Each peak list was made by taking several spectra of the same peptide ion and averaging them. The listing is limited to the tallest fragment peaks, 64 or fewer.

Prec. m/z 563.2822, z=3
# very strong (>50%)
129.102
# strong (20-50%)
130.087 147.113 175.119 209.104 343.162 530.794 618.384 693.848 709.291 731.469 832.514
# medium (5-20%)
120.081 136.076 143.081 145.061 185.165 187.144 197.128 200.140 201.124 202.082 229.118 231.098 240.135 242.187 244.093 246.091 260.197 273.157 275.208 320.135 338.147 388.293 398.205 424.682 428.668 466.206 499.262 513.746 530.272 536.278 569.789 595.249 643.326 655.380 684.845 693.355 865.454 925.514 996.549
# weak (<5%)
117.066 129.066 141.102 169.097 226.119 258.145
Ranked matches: {"HAEQENM(ox)TLTELKK": "99%"}
Molecular formula: C70H118N20O26S | Calculated monoisotopic mass: 1686.8247 Da | Protein match: N(4)-acetylcytidine amidohydrolase (yqfB, P67603) | Location: 70-83 | Taxon: Escherichia coli
Peak labels: {"129.102": "y1-H2O", "147.113": "y1", "618.384": "y5", "130.087": "y1-NH3", "709.291": "b6", "209.104": "b2", "832.514": "y7", "731.469": "y6", "595.249": "b5", "428.668": "b7 2+", "466.206": "b4", "275.208": "y2", "388.293": "y3", "338.147": "b3", "320.135": "b3-H2O"}

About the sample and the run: Taxon: Escherichia coli. Precursors were fragmented using HCD.